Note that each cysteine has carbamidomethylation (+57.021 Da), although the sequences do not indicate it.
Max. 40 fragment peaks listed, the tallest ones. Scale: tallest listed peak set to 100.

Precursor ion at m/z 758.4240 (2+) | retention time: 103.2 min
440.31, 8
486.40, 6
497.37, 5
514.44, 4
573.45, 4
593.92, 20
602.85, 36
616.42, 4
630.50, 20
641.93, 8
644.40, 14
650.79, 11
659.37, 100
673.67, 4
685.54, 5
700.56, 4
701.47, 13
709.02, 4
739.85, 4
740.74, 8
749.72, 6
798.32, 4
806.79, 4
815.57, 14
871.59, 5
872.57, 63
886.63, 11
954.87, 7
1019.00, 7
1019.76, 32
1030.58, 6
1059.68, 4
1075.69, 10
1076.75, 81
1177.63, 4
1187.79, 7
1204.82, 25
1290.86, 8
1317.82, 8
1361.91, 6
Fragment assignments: b4 at 440.31 | y4 at 486.40 | b5 at 497.37 | y5 at 573.45 | y12-H2O++ at 593.92 | y12++ at 602.85 | a6 at 616.42 | y6 at 630.50 | b6 at 644.40 | y13++ at 659.37 | a7 at 673.67 | y7 or b7 at 701.47 | y14++ at 709.02 | parent-H2O++ at 749.72 | y8 or b8 at 815.57 | y9 at 872.57 | b9 at 886.63 | y10 at 1019.76 | b11 at 1030.58 | y11-NH3 at 1059.68 | y11 at 1076.75 | b12 at 1177.63 | y12-NH3 at 1187.79 | y12 at 1204.82 | b13 at 1290.86 | y13 at 1317.82 | b14 at 1361.91
Best hit: VVIQGFGNAGSFLAK(+8.01) (prob. 99%)
Mods: a heavy SILAC label on K15 | Chemical formula: C64[13C]6H110N16[15N]2O19 | Calculated mass: 1514.8337 Da | Share of listed intensity explained: 86% | Bond coverage: 12 of 14 | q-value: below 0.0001 | Species: Staphylococcus aureus

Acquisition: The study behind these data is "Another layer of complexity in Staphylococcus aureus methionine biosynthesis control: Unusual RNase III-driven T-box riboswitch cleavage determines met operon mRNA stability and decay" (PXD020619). Sample origin: Staphylococcus aureus subsp. aureus str. Newman. Proteolysis: trypsin. Fragmentation used: CID. Expect fragment mass errors of up to 0.5 m/z.